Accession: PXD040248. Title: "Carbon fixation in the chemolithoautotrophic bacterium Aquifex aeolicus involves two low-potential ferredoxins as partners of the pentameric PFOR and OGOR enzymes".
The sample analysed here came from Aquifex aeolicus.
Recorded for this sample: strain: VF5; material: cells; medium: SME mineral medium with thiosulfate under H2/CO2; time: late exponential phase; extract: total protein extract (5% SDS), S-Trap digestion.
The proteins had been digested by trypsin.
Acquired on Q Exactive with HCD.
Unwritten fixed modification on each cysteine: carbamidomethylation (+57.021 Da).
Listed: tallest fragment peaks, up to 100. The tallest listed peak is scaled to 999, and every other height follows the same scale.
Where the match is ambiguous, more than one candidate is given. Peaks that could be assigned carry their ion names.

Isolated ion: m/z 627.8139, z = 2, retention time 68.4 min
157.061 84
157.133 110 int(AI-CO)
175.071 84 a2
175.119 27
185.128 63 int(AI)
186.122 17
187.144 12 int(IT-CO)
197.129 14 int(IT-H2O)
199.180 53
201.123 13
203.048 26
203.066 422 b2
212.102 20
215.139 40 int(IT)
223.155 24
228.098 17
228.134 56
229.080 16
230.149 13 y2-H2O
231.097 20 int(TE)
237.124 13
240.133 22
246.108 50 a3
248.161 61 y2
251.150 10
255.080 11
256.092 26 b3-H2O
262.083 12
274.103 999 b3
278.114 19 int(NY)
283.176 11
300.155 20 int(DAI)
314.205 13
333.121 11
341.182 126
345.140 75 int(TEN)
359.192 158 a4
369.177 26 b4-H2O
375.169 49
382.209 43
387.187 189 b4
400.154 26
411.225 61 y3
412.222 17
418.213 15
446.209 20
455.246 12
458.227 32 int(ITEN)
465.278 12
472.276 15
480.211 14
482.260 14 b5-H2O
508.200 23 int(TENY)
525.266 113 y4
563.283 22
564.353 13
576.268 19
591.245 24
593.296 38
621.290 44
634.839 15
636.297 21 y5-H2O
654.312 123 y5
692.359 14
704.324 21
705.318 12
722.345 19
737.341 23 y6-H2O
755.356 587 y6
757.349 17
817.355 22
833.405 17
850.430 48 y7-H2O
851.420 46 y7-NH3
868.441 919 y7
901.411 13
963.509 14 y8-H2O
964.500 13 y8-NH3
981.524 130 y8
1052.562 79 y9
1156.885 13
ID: SDAIITENYTK (99%)
Modifications: none | Chemical formula: C54H87N13O21 | Precursor mass error: -0.6 ppm | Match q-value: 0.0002 | Species: Aquifex aeolicus | Cleavage: one end was not made by the enzyme